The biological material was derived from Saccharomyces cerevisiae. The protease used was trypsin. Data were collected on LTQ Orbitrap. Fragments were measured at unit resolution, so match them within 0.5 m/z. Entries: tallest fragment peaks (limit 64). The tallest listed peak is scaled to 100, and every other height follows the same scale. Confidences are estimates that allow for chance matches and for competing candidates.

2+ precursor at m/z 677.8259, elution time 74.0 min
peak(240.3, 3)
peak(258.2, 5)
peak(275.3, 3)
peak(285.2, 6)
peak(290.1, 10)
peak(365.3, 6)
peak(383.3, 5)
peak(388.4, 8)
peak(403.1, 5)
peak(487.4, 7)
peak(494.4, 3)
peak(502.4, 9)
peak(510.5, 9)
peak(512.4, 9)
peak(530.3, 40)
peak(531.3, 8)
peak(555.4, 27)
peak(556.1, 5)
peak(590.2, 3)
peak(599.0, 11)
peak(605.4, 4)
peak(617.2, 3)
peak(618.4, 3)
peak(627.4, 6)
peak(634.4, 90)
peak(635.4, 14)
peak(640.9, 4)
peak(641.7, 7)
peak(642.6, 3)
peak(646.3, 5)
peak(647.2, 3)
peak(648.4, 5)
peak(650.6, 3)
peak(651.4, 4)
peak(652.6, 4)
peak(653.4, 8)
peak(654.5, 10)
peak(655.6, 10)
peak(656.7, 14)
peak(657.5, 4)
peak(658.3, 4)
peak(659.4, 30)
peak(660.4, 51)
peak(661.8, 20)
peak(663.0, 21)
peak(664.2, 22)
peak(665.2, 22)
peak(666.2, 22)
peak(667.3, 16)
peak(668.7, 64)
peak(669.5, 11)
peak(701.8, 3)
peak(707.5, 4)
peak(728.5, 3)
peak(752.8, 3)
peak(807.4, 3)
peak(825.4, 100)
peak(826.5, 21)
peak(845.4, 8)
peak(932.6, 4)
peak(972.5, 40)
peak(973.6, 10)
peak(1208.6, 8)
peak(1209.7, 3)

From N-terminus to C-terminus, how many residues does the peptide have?
It contains 12 residues.

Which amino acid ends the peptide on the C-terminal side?
Lysine (K)

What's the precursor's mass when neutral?
Neutral mass = 2 × (m/z − 1.00728) = 1353.637 Da.

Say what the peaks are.
510.5 y4, 728.5 y6, 825.4 y7, 972.5 y8, 555.4 y9(2+), 599.0 y10(2+), 383.3 b4, 530.3 b5, 627.4 b6, 845.4 b8, 932.6 b9, 1208.6 b11, 258.2 y2-H2O, 807.4 y7-H2O, 365.3 b4-H2O, 512.4 b5-H2O, 502.4 a5, 668.7 prec-H2O(2+), 531.3 b5 M+1, 826.5 y7 M+1, 973.6 y8 M+1, 1209.7 b11 M+1

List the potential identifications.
{"TGSHFPAFSFEK": "99%"}